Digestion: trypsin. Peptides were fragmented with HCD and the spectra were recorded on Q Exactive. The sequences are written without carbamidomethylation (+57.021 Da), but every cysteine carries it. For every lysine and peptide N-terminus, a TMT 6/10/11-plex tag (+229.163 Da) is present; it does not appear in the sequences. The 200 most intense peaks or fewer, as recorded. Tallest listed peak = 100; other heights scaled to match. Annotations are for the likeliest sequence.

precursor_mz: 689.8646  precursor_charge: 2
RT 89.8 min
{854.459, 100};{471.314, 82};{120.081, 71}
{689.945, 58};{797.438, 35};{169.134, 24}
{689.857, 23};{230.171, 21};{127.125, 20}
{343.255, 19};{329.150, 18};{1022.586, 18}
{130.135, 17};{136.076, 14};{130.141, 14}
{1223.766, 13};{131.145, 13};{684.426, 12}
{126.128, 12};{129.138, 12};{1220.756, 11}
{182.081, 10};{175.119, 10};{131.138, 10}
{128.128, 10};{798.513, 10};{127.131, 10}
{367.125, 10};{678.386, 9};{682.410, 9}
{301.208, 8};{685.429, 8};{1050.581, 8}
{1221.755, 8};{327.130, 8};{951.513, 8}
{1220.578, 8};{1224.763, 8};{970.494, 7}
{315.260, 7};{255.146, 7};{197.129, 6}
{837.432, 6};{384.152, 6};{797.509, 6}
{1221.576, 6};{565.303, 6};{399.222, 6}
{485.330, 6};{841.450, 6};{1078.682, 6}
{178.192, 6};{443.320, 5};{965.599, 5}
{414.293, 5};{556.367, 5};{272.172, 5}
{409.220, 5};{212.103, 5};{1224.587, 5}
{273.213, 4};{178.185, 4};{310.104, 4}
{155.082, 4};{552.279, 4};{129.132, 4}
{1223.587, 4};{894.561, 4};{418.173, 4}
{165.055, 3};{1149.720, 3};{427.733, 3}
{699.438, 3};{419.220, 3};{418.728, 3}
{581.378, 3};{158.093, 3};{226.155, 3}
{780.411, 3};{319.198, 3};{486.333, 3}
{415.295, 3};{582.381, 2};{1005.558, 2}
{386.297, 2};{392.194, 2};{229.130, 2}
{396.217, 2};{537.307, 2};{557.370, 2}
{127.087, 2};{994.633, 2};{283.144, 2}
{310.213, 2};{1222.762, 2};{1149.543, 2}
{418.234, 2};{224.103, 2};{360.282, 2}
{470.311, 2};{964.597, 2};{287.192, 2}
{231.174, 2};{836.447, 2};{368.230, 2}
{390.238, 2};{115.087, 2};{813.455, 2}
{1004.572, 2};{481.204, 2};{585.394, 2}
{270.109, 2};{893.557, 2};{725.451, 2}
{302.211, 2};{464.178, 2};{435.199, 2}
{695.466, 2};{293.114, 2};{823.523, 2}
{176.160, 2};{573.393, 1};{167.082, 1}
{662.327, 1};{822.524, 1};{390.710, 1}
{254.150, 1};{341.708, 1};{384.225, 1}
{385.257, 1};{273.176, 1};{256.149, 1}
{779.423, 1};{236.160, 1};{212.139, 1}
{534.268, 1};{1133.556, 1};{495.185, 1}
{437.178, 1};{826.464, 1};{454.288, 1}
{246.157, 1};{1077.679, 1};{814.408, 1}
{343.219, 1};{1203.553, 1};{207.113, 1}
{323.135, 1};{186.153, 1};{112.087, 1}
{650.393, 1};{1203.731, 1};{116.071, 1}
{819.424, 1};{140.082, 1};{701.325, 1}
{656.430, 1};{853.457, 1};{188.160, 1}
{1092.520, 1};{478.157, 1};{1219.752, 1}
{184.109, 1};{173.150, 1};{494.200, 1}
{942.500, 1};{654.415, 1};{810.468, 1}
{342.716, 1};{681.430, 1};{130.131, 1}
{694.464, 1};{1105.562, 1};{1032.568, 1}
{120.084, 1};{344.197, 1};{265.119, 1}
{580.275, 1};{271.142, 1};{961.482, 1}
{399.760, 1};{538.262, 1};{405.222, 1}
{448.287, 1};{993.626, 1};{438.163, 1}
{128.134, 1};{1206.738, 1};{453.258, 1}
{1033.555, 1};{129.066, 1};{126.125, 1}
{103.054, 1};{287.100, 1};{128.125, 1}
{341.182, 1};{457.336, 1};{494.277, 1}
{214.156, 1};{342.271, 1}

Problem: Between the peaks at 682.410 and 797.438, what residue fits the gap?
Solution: Subtraction gives 115.028, which matches the residue mass of aspartate (D) (115.027).

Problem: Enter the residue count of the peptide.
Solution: Length: 10 residues.

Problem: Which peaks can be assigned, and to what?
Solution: y1 +Y (182.081), y2 +F (329.150), b1 +I (343.255), b2 +Q (471.314), b4 +PN (682.410), b5 +D (797.438), b6 +G (854.459), b7 +P (951.513), b8 +V (1050.581), b2-NH3 (454.288), b5-H2O (779.423), b5-NH3 (780.411), b6-H2O (836.447), b6-NH3 (837.432), b8-H2O (1032.568), b8-NH3 (1033.555), a1 (315.260), a2 (443.320), a4 (654.415), a6 (826.464), a8 (1022.586), int. GP-CO (127.087), int. GP (155.082), int. PV-CO (169.134), int. PN-CO (184.109), int. PV (197.129), int. PN (212.103), int. GPV (254.150), int. DGP (270.109), int. NDG (287.100), int. PND (327.130), int. PVF (344.197), int. PNDG (384.152), int. PNDGP (481.204), int. PNDGPV (580.275), imm(F) (120.081), imm(Y) (136.076), intact tag (230.171), tag reporter (126.125), tag reporter (126.128), tag reporter (127.125), tag reporter (127.131), tag reporter (128.125), tag reporter (128.128), tag reporter (128.134), tag reporter (129.132), tag reporter (129.138), tag reporter (130.131), tag reporter (130.135), tag reporter (130.141), tag reporter (131.138), tag reporter (131.145), intact tag isotope (231.174)

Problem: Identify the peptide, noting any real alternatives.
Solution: IQPNDGPVFY (0.99)

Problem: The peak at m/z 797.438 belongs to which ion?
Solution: The annotation at m/z 797.438 is b5, which stands for the first 5 residues (IQPND), charge 1+.

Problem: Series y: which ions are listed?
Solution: y1 and y2.